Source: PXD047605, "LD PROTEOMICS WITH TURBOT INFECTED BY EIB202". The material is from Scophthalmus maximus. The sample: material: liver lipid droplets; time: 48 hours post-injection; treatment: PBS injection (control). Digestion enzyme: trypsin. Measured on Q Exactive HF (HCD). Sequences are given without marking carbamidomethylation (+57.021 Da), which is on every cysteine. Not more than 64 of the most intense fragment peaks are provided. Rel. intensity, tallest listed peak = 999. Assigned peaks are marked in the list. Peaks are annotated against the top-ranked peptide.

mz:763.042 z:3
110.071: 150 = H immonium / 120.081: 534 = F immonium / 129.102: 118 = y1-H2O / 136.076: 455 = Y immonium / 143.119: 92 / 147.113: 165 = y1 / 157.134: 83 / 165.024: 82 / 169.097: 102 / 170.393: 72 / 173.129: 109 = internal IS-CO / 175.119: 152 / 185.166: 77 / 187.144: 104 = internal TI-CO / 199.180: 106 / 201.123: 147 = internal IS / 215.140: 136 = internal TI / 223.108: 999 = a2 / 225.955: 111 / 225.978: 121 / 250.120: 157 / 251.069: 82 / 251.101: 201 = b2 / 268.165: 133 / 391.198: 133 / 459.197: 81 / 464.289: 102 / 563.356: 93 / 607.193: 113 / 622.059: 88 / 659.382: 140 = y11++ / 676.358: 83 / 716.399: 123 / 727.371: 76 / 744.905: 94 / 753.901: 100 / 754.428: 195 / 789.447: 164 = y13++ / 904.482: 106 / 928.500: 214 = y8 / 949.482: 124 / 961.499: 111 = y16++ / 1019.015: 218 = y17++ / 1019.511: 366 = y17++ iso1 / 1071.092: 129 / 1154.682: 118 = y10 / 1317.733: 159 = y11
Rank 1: SYDDDNFLYLLHTISETLK
Match confidence: fairly confident
Also possible: none in contention
Theoretical neutral mass: 2286.1056 Da | Bonds covered: 7 of 18 | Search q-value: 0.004 | Neutral mass: 2286.104 Da | Specificity: one end was not made by the enzyme | Residues whose order the peaks leave open: S1-Y2, D4-N6, F7-L8, H12-L18